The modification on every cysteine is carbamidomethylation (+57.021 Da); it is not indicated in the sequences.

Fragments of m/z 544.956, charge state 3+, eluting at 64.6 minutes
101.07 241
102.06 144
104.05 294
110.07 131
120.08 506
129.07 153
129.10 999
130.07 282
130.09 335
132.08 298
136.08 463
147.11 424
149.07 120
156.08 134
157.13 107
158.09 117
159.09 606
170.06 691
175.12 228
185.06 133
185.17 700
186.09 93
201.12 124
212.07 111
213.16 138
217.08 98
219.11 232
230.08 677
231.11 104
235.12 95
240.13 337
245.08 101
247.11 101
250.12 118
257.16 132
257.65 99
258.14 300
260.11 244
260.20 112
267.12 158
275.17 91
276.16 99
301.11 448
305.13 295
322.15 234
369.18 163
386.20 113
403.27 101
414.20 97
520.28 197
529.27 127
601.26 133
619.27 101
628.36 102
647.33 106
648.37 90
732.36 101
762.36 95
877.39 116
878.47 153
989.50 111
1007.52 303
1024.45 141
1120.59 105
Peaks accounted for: {"y1-H2O": 129.10, "a2": 185.17, "int. DNA": 301.11, "y1": 147.11, "y1-NH3": 130.09, "y8": 1007.52, "y2-H2O": 258.14, "imm M": 104.05, "y2-NH3^2": 130.07, "y4": 520.28, "y7": 878.47, "imm E": 102.06, "b2": 213.16, "y8-H2O": 989.50, "y9": 1120.59, "y2": 276.16, "int. LDNA": 414.20, "y5": 648.37}
Peptide: VLDNAIETEKMIEK
Match confidence: high, 99%
Modified residues: none | Molecular formula: C70H121N17O25S | Protein match: Spectrin beta chain, non-erythrocytic 1 (SPTBN1, Q01082) | Taxon: Homo sapiens

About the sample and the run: Derived from Homo sapiens. Proteome profiling of primary human endothelial cells and fibroblasts activated with interleukin 1-beta, fractionated into secreted, cytoplasmic and nuclear proteins and quantified label-free. This dataset holds the nuclear protein fraction of untreated (control) normal human dermal fibroblasts. The sample: material: primary fibroblasts; treatment: untreated control; extract: nuclear protein fraction; method: LC-MS/MS Q Exactive, data-dependent, label-free. Proteolysis was carried out with trypsin. Which fragmentation method? HCD.